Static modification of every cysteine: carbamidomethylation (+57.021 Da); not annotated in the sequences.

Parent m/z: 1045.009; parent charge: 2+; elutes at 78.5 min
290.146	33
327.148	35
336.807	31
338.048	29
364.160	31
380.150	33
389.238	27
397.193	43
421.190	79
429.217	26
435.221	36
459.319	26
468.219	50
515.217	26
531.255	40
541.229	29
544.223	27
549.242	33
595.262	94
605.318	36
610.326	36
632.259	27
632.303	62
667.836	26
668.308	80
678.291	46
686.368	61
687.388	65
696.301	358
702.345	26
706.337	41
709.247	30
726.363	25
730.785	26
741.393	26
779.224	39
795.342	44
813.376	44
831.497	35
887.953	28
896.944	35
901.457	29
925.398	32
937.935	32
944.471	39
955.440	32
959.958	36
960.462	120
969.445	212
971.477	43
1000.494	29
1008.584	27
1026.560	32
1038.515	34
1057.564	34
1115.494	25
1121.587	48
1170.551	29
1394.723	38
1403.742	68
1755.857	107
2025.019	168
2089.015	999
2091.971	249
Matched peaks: 364.160 (y3) | 421.190 (y4) | 549.242 (y5) | 969.445 (y9) | 1755.857 (y17) | 959.958 (y18^2+) | 435.221 (b4) | 696.301 (b7) | 531.255 (b6-18) | 632.303 (b7-64) | 678.291 (b7-18) | 668.308 (a7) | 2089.015 (precursor)
Ranking:
1. GLYTGGM(+15.99)PTLIGYSLQGCGK (prob. 0.90)
Elemental formula: C91H145N23O29S2
Calculated mass: 2088.0020 Da
Explained intensity: 48%
Protein match: Probable mitochondrial phosphate carrier protein (SPBC1703.13c, Q9P7V8)
Residues whose order the peaks leave open: G1-L2, G5-M7, P8-I11, G12-L15, C18-K20

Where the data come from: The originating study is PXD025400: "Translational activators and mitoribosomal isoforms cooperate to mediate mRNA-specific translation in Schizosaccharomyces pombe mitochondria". The sample under study is from Schizosaccharomyces pombe 927. Sample conditions: material: mitochondria; extract: anti-cMyc immunoprecipitate. Proteolysis was carried out with trypsin. Mass spectrometer: timsTOF Pro.